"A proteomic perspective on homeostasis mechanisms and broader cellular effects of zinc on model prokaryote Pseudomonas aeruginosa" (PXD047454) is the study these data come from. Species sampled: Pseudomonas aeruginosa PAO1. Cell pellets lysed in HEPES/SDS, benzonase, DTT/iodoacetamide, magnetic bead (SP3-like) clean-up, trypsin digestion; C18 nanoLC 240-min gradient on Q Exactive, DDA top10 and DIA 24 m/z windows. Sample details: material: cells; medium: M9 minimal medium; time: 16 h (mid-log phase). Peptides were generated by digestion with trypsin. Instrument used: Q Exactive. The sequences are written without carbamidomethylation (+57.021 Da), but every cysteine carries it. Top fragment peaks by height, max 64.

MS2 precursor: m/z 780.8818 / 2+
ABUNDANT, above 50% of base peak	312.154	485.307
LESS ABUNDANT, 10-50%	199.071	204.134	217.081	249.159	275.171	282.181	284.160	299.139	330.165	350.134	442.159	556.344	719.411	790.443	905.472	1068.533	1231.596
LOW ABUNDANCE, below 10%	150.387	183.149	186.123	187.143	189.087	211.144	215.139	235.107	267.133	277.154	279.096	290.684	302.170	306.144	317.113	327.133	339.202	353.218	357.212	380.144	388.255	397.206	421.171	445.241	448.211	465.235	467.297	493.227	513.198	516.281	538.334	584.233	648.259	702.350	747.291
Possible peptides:
* DTIYYDAYAPLAGK 0.99
Mods: none | Formula: C73H105N15O23 | Calculated monoisotopic mass: 1559.7508 Da | Precursor mass error: -1.1 ppm | Bond coverage: 11 of 13 | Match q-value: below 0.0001 | Measured neutral mass: 1559.749 Da | Residues whose order the peaks leave open: D1-T2, G13-K14
Annotated peaks:
y5 485.307
b3-18 312.154
y10 1068.533
y6 556.344
y3 275.171
y9 905.472
b3 330.165
b2 217.081
y11 1231.596
y8 790.443
b2-18 199.071
y7 719.411
YDA internal 350.134
y2 204.134
APL internal 282.181
IY-28 internal 249.159
YYD internal 442.159
YY-28 internal 299.139
PL internal 211.144
a2 189.087
PL-28 internal 183.149
DAYA internal 421.171
IY internal 277.154
b4 493.227
PLAG internal 339.202
a3 302.170
YYDA internal 513.198
YY internal 327.133
APLA internal 353.218
AY internal 235.107
y4 388.255
a4 465.235
AYA internal 306.144
YAPL internal 445.241
YD internal 279.096
TI internal 215.139
TI-28 internal 187.143
y2-18 186.123